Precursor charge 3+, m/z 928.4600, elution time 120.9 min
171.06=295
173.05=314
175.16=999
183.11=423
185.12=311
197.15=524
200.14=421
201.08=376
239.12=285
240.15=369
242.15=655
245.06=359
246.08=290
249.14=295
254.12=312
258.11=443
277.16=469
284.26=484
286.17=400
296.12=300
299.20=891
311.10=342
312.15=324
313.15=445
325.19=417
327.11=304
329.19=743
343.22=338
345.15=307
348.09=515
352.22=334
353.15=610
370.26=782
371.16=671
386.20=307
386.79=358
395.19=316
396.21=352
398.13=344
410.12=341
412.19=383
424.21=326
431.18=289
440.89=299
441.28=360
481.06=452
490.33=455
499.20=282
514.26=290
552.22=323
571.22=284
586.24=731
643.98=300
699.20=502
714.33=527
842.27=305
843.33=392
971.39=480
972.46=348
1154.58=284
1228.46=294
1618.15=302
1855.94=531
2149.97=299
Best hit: (carb)-ERQEQQEQEAAELQAVTAIAEGRR
Est. probability: 40%
Other candidates: none found
Neutral mass: 2782.358 Da
Fragment ions: 175.16 y1 | 386.79 y7^2+ | 843.33 y16^2+ | 173.05 b1 | 329.19 b2 | 586.24 b4 | 714.33 b5 | 971.39 b7 | 313.15 y2-H2O | 370.26 y3-H2O | 499.20 y4-H2O | 571.22 y5-NH3 | 1154.58 y11-NH3 | 1228.46 b9 or y22^2+ | 972.46 b7 isotope

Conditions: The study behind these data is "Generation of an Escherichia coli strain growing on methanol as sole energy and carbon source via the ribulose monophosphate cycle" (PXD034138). Species sampled: Escherichia coli. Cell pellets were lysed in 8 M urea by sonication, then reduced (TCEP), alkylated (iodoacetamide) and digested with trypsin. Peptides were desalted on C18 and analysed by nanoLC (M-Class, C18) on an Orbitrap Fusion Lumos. Protease used: trypsin. Instrument = Orbitrap Fusion Lumos. Fragment tolerance: 0.5 m/z.